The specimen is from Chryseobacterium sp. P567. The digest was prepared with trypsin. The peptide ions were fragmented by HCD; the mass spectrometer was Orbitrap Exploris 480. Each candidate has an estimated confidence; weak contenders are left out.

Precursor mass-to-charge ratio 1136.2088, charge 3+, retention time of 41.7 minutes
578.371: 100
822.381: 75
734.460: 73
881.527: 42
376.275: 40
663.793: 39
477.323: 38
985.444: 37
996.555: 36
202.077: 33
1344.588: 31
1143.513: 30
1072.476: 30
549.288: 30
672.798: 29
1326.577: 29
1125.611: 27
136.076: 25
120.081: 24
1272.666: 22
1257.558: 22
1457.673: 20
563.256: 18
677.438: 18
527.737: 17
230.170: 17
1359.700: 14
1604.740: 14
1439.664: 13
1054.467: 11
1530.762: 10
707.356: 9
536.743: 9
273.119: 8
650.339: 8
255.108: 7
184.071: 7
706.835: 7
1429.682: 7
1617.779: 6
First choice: [TMT6plex]-GFDTGDYSANSIFANSGNSFEDFGVTTK[TMT6plex] 99%
Mods: a TMT 6/10/11-plex tag on the N-terminus and a TMT 6/10/11-plex tag on K28
Chemical formula: C145[13C]8H222N34[15N]2O52
Monoisotopic mass: 3405.6043 Da
Share of listed intensity explained: 81%
Protein match: Tetratricopeptide repeat protein (EU348_19200, A0A411DS80)
Location: 490-517
Neutral mass: 3405.605 Da
Residues whose order the peaks leave open: G1-D3, A14-S16, G17-N18, F20-E21
Peak identities: 578.371 -> y3; 822.381 -> b6; 734.460 -> y5; 881.527 -> y6; 376.275 -> y1; 477.323 -> y2; 985.444 -> b7; 996.555 -> y7; 1344.588 -> b11; 1143.513 -> b9; 1072.476 -> b8; 549.288 -> b3; 1326.577 -> b11-H2O; 136.076 -> immonium Y; 120.081 -> immonium F; 1272.666 -> y9; 1257.558 -> b10; 1457.673 -> b12; 677.438 -> y4; 230.170 -> intact tag; 1359.700 -> y10; 1604.740 -> b13; 1439.664 -> b12-H2O; 1054.467 -> b8-H2O; 1530.762 -> y12; 707.356 -> b5; 273.119 -> int SAN; 650.339 -> b4; 255.108 -> int SAN-H2O; 1429.682 -> a12